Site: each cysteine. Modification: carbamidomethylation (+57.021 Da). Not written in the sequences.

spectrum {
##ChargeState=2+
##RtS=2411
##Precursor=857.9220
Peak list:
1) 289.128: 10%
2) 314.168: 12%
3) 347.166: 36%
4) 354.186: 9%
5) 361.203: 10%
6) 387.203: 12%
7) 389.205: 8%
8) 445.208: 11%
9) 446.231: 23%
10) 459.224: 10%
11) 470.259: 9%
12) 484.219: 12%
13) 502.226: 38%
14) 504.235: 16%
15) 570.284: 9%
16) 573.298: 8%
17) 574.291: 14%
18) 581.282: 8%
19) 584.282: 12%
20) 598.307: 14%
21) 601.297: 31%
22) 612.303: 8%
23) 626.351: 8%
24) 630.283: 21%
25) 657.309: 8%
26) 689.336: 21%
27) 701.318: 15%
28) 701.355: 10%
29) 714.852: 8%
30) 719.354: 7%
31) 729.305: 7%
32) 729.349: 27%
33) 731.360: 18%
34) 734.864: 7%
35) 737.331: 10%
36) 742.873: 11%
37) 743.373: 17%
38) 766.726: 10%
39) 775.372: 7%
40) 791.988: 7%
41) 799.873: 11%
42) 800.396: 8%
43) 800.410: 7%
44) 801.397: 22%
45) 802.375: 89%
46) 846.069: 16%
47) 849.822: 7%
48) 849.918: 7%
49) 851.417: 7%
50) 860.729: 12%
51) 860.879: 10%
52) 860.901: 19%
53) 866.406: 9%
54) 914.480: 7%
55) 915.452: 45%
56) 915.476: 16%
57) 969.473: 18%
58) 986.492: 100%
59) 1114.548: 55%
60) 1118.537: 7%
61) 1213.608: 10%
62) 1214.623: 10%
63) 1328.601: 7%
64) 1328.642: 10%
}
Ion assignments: {"986.492": "y9+", "802.375": "y7+", "1114.548": "y10+", "915.452": "y8+", "502.226": "b5+", "347.166": "y3+", "601.297": "b6+", "729.349": "b7+", "446.231": "y4+", "969.473": "y9-NH3+", "743.373": "y14++ isotope", "598.307": "y11-H2O++", "574.291": "y5+", "387.203": "b4+", "484.219": "b5-H2O+", "314.168": "internal VDV", "742.873": "y14++", "799.873": "y15-NH3++", "1328.642": "y12+", "1213.608": "y11+", "701.355": "a7+", "800.396": "b8+", "573.298": "a6+"}
Peptide candidates:
  VMGVDVQALNNQVGDR [99%]
Precursor error: -10.1 ppm | Share of listed intensity explained: 58% | Cleavages seen: 10 of 15 | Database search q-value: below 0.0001 | Neutral mass: 1713.829 Da

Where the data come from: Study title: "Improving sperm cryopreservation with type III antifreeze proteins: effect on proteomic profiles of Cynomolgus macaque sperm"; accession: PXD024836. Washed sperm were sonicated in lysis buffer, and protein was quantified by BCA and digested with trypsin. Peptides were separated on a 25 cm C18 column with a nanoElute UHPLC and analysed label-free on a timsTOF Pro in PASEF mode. Sample conditions: organism: Macaca fascicularis; material: sperm. Cleaved with trypsin. The mass spectrometer used for acquisition was timsTOF Pro.